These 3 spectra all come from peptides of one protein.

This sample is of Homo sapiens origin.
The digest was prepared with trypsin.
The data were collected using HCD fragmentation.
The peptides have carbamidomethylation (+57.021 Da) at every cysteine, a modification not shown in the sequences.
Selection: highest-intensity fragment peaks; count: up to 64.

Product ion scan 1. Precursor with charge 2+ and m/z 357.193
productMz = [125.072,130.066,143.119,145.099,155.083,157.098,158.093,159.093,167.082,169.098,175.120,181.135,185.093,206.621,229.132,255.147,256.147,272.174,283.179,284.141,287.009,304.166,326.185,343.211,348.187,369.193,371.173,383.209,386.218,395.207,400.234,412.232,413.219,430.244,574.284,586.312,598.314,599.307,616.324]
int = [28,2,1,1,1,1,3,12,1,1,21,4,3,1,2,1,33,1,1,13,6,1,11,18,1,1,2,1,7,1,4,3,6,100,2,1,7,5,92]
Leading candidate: PWSPAR
Conf.: high
Annotation: 157.098 (int. SP-CO), 158.093 (y1-NH3), 159.093 (imm W), 167.082 (int. SP-H2O), 169.098 (int. PA), 175.120 (y1), 185.093 (int. SP), 206.621 (y4-H2O++), 229.132 (y2-NH3), 256.147 (a2), 284.141 (b2), 326.185 (y3-NH3), 343.211 (y3), 348.187 (parent-H2O++), 371.173 (b3), 412.232 (y4-H2O), 413.219 (y4-NH3), 430.244 (y4), 598.314 (y5-H2O), 616.324 (y5)

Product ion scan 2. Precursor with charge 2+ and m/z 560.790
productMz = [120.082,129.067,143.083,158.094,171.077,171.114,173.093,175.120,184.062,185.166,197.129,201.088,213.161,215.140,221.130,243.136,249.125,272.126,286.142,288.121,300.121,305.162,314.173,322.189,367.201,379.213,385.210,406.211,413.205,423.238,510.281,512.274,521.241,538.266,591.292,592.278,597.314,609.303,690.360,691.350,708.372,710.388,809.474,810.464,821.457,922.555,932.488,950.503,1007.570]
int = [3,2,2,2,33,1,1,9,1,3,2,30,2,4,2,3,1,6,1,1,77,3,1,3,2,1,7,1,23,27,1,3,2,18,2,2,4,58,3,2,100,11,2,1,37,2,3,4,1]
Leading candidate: [Acetyl]-GAEIVADTFR
Conf.: very high
Annotation: 120.082 (imm F), 143.083 (a2), 158.094 (y1-NH3), 171.077 (b2), 171.114 (int. VA), 173.093 (int. AE-CO), 175.120 (y1), 185.166 (int. IV-CO), 201.088 (int. AE), 213.161 (int. IV), 215.140 (int. EI-CO), 221.130 (int. TF-CO), 243.136 (int. EI), 249.125 (int. TF), 272.126 (a3), 286.142 (int. VAD), 288.121 (int. ADT), 300.121 (b3), 305.162 (y2-NH3), 314.173 (int. AEI), 322.189 (y2), 385.210 (a4), 406.211 (y3-NH3), 413.205 (b4), 423.238 (y3), 512.274 (b5), 521.241 (y4-NH3), 538.266 (y4), 591.292 (y5-H2O), 592.278 (y5-NH3), 609.303 (y5), 690.360 (y6-H2O), 691.350 (y6-NH3), 708.372 (y6), 821.457 (y7), 932.488 (y8-H2O), 950.503 (y8)

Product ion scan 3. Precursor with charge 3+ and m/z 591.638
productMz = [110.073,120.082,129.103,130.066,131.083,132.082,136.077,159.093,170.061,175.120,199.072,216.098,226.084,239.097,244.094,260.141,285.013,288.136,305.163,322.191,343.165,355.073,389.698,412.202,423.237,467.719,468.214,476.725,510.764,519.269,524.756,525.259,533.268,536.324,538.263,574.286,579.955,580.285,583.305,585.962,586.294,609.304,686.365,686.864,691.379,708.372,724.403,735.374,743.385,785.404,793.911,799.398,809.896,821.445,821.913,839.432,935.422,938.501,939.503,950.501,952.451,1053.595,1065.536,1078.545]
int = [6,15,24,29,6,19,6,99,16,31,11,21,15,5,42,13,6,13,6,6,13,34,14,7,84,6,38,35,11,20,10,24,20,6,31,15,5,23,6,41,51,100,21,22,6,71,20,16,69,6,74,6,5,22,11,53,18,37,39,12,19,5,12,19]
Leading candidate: WTNHRGAEIVADTFR
Conf.: very high
Annotation: 110.073 (imm H), 120.082 (imm F), 159.093 (imm W), 175.120 (y1), 216.098 (int. TN), 260.141 (a2), 288.136 (b2), 305.163 (y2-NH3), 322.191 (y2), 412.202 (b7++), 423.237 (y3), 467.719 (b8-H2O++), 468.214 (b8-NH3++), 476.725 (b8++), 524.756 (b9-NH3++), 533.268 (b9++), 538.263 (y4), 574.286 (b10-NH3++), 585.962 (parent-NH3+++), 586.294 (parent-NH3+++ M+1), 609.304 (y5), 686.365 (y12++), 686.864 (y12++ M+1), 708.372 (y6), 743.385 (y13++), 785.404 (y14-NH3++), 793.911 (y14++), 821.445 (y7), 935.422 (b8-NH3), 950.501 (y8), 952.451 (b8), 1065.536 (b9), 1078.545 (y10)

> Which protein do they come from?
Putative hydrolase DDAH2 (DDAH2, O95865).

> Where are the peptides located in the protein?
PWSPAR (91-96), WTNHRGAEIVADTFR (143-157), GAEIVADTFR (148-157).

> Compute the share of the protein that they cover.
They cover 21 of 285 residues (7%).